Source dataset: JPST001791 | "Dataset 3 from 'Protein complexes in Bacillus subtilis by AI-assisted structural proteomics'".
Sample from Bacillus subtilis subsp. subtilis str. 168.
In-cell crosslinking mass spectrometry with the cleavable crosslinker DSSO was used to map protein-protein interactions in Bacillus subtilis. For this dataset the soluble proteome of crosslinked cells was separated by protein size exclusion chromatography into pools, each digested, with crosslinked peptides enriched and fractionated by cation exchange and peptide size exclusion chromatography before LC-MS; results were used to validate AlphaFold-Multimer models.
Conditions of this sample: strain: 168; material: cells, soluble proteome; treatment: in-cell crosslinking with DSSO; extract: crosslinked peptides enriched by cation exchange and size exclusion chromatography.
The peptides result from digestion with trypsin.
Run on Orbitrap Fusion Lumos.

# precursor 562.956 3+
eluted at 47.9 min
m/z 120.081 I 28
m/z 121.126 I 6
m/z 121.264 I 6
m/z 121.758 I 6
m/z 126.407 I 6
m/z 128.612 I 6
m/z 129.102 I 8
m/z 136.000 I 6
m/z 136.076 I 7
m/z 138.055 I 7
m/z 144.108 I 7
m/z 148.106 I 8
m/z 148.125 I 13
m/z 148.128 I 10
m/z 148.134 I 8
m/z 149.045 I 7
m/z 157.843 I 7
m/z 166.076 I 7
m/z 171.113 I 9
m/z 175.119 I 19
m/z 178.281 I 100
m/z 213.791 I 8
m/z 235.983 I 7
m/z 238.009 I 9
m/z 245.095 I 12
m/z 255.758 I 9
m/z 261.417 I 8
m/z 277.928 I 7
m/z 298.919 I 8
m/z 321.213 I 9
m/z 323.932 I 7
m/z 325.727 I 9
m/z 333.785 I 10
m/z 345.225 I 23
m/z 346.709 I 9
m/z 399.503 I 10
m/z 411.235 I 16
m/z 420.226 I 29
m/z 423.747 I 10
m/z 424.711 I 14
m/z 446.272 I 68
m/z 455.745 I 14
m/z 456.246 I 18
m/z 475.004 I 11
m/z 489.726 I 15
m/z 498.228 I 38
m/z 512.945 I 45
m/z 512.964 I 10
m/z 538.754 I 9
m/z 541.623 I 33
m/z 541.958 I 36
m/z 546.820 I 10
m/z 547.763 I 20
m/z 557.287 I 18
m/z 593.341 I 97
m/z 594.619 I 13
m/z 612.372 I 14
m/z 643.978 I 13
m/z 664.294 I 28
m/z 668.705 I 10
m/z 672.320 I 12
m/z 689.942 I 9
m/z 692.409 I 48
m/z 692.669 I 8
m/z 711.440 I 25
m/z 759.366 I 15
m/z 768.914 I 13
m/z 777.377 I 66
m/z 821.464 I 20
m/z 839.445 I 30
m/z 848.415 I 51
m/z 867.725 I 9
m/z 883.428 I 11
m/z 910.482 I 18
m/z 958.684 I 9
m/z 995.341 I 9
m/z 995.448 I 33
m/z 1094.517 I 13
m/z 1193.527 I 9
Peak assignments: 175.119 -> y1 +R; 345.225 -> y3 +GI; 446.272 -> y4 +T; 593.341 -> y5 +F; 692.409 -> y6 +V; 346.709 -> y6^2; 839.445 -> y7 +M(ox); 420.226 -> y7^2; 910.482 -> y8 +A; 455.745 -> y8^2; 664.294 -> b6; 777.377 -> b7 +I; 848.415 -> b8 +A; 424.711 -> b8^2; 995.448 -> b9 +M(ox); 498.228 -> b9^2; 1094.517 -> b10 +V; 547.763 -> b10^2; 423.747 -> y8-CH4SO^2; 759.366 -> b7-H2O; 538.754 -> b10-H2O^2; 541.623 -> precursor-CH4SO^3; 171.113 -> int(GI); 120.081 -> imm F; 136.076 -> imm Y; 541.958 -> precursor-CH4SO^3 isotope
Candidate sequences:
  KADEYGIAM(ox)VFTGIR [99%]
Cleavages seen: 8 of 14
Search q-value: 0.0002
Protein's organism: Bacillus subtilis
Neutral mass: 1685.846 Da
Order taken from the database: K1-G6, G13-I14